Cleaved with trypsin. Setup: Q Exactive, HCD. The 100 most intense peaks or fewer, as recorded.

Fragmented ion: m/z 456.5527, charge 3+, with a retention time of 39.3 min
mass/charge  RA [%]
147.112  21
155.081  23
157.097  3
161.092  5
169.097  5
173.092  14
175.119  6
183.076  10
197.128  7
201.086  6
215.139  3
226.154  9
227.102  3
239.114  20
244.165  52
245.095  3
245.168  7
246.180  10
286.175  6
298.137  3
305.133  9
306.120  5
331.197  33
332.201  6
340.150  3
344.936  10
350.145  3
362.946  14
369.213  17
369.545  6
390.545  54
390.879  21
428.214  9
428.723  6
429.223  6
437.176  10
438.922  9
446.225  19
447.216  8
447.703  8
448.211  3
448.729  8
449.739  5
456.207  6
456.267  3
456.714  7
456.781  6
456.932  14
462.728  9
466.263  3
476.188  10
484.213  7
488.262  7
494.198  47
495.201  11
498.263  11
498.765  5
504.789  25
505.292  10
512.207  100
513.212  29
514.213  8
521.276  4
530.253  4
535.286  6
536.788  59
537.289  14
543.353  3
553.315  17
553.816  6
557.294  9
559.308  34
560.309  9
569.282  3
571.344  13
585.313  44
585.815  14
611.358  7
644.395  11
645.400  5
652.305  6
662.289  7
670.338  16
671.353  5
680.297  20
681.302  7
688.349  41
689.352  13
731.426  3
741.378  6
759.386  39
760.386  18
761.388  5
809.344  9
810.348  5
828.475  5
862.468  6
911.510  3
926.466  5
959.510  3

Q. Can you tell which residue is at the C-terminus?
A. Lysine (K).

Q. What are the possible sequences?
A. HTESGPAELDSPK
Confidence: very strong, 99%

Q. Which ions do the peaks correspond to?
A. 512.207 b5; 244.165 y2; 494.198 b5-H2O; 688.349 y6; 759.386 y7; 559.308 y5; 331.197 y3; 513.212 b5 isotope; 155.081 internal GP; 147.112 y1; 680.297 b7; 239.114 b2; 446.225 y4; 760.386 y7 isotope; 670.338 y6-H2O; 173.092 internal AE-CO; 689.352 y6 isotope; 495.201 b5-H2O isotope; 183.076 internal AE-H2O; 437.176 b4-H2O; 428.214 y4-H2O; 560.309 y5 isotope; 226.154 y2-H2O; 305.133 b6++; 809.344 b8; 514.213 b5 2nd isotope; 681.302 b7 isotope; 245.168 y2 isotope; 662.289 b7-H2O; 484.213 a5; 741.378 y7-H2O; 428.723 y8++; 201.086 internal AE; 332.201 y3 isotope; 652.305 a7; 429.223 y8++ isotope; 761.388 y7 2nd isotope; 810.348 b8 isotope; 169.097 internal PA; 157.097 y3-H2O++; 350.145 b3-H2O; 298.137 internal PAE

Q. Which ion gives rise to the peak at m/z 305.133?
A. m/z 305.133 = b6++; the first 6 residues (HTESGP), charge 2+.

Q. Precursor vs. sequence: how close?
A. The calculated value is m/z 456.5528, and the resulting error is -0.1 ppm.